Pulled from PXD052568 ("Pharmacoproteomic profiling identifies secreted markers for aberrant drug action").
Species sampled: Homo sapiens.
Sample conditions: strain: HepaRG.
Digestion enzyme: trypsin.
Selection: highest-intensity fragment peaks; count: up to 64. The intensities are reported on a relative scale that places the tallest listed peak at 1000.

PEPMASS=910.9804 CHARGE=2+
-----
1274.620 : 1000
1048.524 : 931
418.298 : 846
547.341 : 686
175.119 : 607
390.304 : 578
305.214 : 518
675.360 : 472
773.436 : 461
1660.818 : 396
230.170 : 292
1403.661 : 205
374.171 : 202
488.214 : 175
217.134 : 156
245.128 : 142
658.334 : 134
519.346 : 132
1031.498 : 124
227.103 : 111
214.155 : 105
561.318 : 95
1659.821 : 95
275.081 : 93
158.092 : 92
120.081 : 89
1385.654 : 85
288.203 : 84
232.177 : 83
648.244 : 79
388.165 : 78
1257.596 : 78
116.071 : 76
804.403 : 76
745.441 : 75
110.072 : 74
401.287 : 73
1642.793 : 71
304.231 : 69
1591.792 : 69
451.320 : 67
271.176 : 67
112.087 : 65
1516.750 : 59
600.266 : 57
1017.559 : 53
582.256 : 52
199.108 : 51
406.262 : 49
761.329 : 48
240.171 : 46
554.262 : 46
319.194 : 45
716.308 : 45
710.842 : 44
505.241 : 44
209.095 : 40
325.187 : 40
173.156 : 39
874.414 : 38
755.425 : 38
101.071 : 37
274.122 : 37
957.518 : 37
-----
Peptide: (+304.21)-IEPEPFENC(+57.02)LLR
Estimated confidence: very high
Also possible: none
Molecular formula: C75[13C]7H130N18[15N]2O24S
Theoretical neutral mass: 1819.9463 Da
Precursor mass error: -0.0 ppm
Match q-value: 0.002
Taxon: Homo sapiens
Order taken from the database: P3-E4, P5-F6
Labelled peaks:
-----
1274.620 : 1000 [y10]
1048.524 : 931 [y8]
418.298 : 846 [b1]
547.341 : 686 [b2]
175.119 : 607 [y1]
390.304 : 578 [a1]
305.214 : 518 [tag ion]
675.360 : 472 [y5]
773.436 : 461 [b4]
1660.818 : 396 [?]
230.170 : 292 [?]
1403.661 : 205 [y11]
374.171 : 202 [int. EPF]
488.214 : 175 [int. PFEN]
217.134 : 156 [int. PF-28]
245.128 : 142 [int. PF]
658.334 : 134 [y5-17]
519.346 : 132 [a2]
1031.498 : 124 [y8-17]
227.103 : 111 [int. EP]
214.155 : 105 [?]
561.318 : 95 [y4]
1659.821 : 95 [?]
275.081 : 93 [int. NC(+57.02)]
158.092 : 92 [y1-17]
120.081 : 89 [imm F]
1385.654 : 85 [y11-18]
288.203 : 84 [y2]
232.177 : 83 [?]
648.244 : 79 [int. PFENC(+57.02)]
388.165 : 78 [int. NC(+57.02)L]
1257.596 : 78 [y10-17]
116.071 : 76 [?]
804.403 : 76 [y6]
745.441 : 75 [a4]
110.072 : 74 [?]
401.287 : 73 [y3]
1642.793 : 71 [?]
304.231 : 69 [?]
1591.792 : 69 [?]
451.320 : 67 [?]
271.176 : 67 [y2-17]
112.087 : 65 [imm R-17]
1516.750 : 59 [?]
600.266 : 57 [int. PEPFE]
1017.559 : 53 [b6]
582.256 : 52 [?]
199.108 : 51 [int. EP-28]
406.262 : 49 [?]
761.329 : 48 [int. PFENC(+57.02)L]
240.171 : 46 [?]
554.262 : 46 [?]
319.194 : 45 [?]
716.308 : 45 [?]
710.842 : 44 [?]
505.241 : 44 [?]
209.095 : 40 [?]
325.187 : 40 [?]
173.156 : 39 [?]
874.414 : 38 [?]
755.425 : 38 [b4-18]
101.071 : 37 [?]
274.122 : 37 [int. C(+57.02)L]
957.518 : 37 [?]
-----